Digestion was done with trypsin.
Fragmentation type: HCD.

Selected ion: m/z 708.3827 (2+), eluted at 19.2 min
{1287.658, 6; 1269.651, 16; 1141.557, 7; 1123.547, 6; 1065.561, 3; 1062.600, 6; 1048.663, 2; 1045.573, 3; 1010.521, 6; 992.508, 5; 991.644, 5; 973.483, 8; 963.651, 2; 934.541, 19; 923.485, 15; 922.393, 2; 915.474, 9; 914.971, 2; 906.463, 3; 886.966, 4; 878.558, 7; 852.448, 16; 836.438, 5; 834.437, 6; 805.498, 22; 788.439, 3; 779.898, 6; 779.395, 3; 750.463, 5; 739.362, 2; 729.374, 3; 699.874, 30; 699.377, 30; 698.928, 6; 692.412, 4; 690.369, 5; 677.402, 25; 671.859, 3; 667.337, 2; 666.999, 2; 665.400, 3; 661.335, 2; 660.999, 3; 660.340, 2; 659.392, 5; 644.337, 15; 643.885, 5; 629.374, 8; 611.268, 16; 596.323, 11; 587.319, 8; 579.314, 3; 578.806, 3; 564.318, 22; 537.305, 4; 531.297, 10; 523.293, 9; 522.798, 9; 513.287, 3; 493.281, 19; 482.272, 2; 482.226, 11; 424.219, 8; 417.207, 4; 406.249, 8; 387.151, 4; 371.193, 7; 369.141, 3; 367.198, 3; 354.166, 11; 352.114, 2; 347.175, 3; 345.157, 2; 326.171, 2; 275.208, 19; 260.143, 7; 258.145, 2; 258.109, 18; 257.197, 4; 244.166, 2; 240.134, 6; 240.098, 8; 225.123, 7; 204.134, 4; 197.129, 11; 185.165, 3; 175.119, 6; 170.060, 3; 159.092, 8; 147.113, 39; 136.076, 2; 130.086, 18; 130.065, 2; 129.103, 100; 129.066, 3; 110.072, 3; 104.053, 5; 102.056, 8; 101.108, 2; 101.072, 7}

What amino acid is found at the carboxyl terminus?
Lysine (K).

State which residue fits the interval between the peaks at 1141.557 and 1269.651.
The distance between the peaks is 128.094, which fits the residue mass of lysine (K), 128.095.

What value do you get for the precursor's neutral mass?
1414.751 Da [(m/z − 1.00728) × 2].

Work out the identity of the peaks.
ion	m/z
y(1)+	147.113
y(2)+	275.208
y(3)+	406.249
y(4)+	493.281
y(5)+	564.318
y(6)+	677.402
y(7)+	805.498
y(8)+	934.541
y(9)+	1062.600
y(10)++	596.323
b(2)+	225.123
b(3)+	354.166
b(4)+	482.226
b(5)+	611.268
b(6)+	739.362
b(7)+	852.448
b(8)+	923.485
b(9)+	1010.521
b(10)+	1141.557
b(11)+	1269.651
y(1)-H2O+	129.103
y(1)-NH3+	130.086
y(2)-H2O+	257.197
y(6)-H2O+	659.392
y(9)-NH3+	1045.573
y(9)-H2O++	522.798
y(9)-NH3++	523.293
y(10)-H2O++	587.319
b(7)-H2O+	834.437
b(8)-NH3+	906.463
b(9)-H2O+	992.508
b(10)-H2O+	1123.547
a(2)+	197.129
a(3)+	326.171
precursor-H2O++	699.377
precursor-NH3++	699.874
internal EQ-H2O	240.098
internal EK-H2O	240.134
internal EQ	258.109
internal EK	258.145
internal MK	260.143
internal SMK	347.175
internal EQE-H2O	369.141
internal IEQ	371.193
internal EQE	387.151
imm. Q	101.072
imm. K	101.108
imm. E	102.056
imm. M	104.053

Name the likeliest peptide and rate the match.
1. (pyro)-QIEQEKLASMKK (confident, 99%)

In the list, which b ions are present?
b2, b3, b4, b5, b6, b7, b8, b9, b10 and b11.

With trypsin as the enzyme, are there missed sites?
Yes; the enzyme missed 2, after K6 and K11.

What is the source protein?
Serine/arginine repetitive matrix protein 1 (SRRM1, Q8IYB3), residues 135 to 146.

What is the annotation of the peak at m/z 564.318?
The ion observed at m/z 564.318 is y(5)+. It represents the last 5 residues (ASMKK), charge 1+.